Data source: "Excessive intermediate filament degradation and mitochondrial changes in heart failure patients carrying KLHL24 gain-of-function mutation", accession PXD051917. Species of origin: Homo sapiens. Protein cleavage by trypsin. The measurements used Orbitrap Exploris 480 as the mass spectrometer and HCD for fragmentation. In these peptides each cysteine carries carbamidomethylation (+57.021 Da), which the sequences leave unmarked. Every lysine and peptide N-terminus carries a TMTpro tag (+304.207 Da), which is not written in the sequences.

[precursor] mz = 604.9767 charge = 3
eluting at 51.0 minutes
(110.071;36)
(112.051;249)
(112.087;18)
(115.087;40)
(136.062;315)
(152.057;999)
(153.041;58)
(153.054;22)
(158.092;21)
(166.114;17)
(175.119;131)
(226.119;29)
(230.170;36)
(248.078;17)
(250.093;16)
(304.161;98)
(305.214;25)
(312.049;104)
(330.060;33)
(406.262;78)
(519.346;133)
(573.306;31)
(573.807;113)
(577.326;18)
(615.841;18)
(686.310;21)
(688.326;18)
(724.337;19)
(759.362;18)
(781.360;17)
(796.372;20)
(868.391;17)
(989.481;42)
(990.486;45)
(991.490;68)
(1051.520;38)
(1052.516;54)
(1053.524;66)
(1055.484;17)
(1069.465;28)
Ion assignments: 175.119 y(1) +R; 304.161 y(2) +E; 724.337 y(6); 781.360 y(7) +G; 868.391 y(8) +S; 1069.465 y(11) +GGS; 406.262 b(1) +T; 519.346 b(2) +L; 158.092 y(1)-NH3; 110.071 Imm-H; 112.087 Imm-R-NH3; 305.214 intact tag
Shortlist: {"TLPQGGSSGPAHDER": 0.99}
Chemical formula: C69[13C]7H122N22[15N]2O27; Calculated mass: 1811.9087 Da; Explained intensity: 20%; Bonds covered: 8 of 14; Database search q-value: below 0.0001; Protein: F-box only protein 38 (FBXO38, Q6PIJ6); Taxon: Homo sapiens; Observed mass: 1811.908 Da